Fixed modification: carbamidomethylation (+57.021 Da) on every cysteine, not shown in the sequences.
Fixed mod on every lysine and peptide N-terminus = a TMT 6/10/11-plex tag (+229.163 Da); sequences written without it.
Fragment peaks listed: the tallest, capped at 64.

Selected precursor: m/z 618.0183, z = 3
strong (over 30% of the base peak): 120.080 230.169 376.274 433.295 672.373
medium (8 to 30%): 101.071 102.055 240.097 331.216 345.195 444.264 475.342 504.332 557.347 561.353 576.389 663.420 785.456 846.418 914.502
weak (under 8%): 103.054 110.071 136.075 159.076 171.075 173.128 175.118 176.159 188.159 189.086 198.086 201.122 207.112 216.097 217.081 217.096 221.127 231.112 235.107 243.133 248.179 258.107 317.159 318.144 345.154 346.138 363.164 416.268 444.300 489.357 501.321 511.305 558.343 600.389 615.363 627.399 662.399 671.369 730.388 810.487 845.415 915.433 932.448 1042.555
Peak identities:
y1 +K 376.274
y2 +V 475.342
y3 +T 576.389
y4 +S 663.420
y5 +F 810.487
b1 +D 345.195
b2 +V 444.264
b3 +L 557.347
b4 +D 672.373
b5 +I 785.456
b6 +E 914.502
b7 +Q 1042.555
a2 416.268
internal ST-H2O 171.075
internal TV-CO 173.128
internal ST 189.086
internal TV 201.122
internal FS-CO 207.112
internal FS-H2O 217.096
internal FS 235.107
internal EQ-H2O 240.097
internal IE 243.133
internal EQ 258.107
internal QFS-H2O 345.154
internal QFS 363.164
imm Q 101.071
imm E 102.055
imm F 120.080
cleaved tag 230.169
Plausible peptides: {"DVLDIEQFSTVK": "99%"}
Formula: C78[13C]8H140N16[15N]2O26 | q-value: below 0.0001 | Precursor neutral mass: 1851.033 Da

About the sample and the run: Species: Mus musculus. The sample: material: CD4+ T cell blasts; extract: streptavidin affinity purification; mixed: p110δ-AviTag vs control pull-down, unstimulated vs TCR-stimulated. Proteolysis: trypsin. Instrument: Q Exactive Plus; fragmentation: HCD.